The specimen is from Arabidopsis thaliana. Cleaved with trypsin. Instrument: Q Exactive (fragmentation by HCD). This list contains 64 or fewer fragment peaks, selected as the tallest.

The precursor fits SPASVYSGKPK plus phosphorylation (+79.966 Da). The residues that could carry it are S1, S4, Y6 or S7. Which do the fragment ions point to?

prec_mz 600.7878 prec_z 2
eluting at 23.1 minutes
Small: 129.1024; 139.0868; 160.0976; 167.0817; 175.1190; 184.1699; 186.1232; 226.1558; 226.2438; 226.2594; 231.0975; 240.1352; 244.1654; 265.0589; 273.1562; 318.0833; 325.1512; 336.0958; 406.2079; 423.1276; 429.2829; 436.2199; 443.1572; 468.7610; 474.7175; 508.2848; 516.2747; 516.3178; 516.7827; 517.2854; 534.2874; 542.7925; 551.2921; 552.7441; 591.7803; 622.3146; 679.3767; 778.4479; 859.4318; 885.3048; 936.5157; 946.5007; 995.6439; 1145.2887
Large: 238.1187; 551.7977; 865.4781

S1 bears the modification, and the peptide is S(+79.97)PASVYSGKPK. ion(s): b3 at 336.0958, y10 2+ at 517.2854 and y8 at 865.4781 | fits: S1 | does not fit: S4. Evidence: y10 2+ at 517.2854, y6 at 679.3767 and y8 at 865.4781. Fits S1. Does not fit Y6. y10 2+ at 517.2854, y6 at 679.3767 and y8 at 865.4781: consistent with S1, not with S7.

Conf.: 99%
Peak annotations:
| m/z | ion |
|---|---|
| 129.1024 | y1-H2O |
| 167.0817 | b2-H3PO4 |
| 186.1232 | int GK |
| 226.1558 | y2-H2O |
| 238.1187 | b3-H3PO4 |
| 244.1654 | y2 |
| 265.0589 | b2 |
| 273.1562 | int SGK |
| 318.0833 | b3-H2O |
| 325.1512 | b4-H3PO4 |
| 336.0958 | b3 |
| 423.1276 | b4 |
| 429.2829 | y4 |
| 436.2199 | int YSGK |
| 468.7610 | y9 2+ |
| 508.2848 | y10-H2O 2+ |
| 516.3178 | y5 |
| 517.2854 | y10 2+ |
| 551.7977 | parent-H3PO4 2+ |
| 591.7803 | parent-H2O 2+ |
| 679.3767 | y6 |
| 778.4479 | y7 |
| 859.4318 | b9-H3PO4 |
| 865.4781 | y8 |
| 936.5157 | y9 |